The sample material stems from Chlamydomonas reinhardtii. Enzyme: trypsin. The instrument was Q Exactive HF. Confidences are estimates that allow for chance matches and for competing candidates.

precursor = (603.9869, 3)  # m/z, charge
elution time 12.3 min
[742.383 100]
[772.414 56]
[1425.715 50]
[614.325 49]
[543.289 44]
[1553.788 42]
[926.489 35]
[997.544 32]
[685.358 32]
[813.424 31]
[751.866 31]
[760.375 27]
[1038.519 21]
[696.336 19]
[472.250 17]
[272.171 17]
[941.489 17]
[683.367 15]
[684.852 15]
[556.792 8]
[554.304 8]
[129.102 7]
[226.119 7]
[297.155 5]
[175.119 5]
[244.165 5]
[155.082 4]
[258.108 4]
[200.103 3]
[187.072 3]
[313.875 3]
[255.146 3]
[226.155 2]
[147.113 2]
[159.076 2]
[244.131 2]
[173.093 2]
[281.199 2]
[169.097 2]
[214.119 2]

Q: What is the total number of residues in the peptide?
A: Residue count: 20.

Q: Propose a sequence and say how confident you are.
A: KVTEAATAPGAAGAAAAEPR [99%]

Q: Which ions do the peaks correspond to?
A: 175.119 y(1), 272.171 y(2), 472.250 y(4), 543.289 y(5), 614.325 y(6), 685.358 y(7), 742.383 y(8), 813.424 y(9), 941.489 y(11), 1038.519 y(12), 772.414 b(8), 926.489 b(10), 997.544 b(11), 255.146 y(2)-17, 683.367 b(7)-18, 554.304 b(13)-18^2+, 155.082 int. PG, 169.097 int. AP, 173.093 int. AT, 200.103 int. GAA, 214.119 int. AAA, 226.119 int. APG, 244.131 int. AAT, 297.155 int. APGA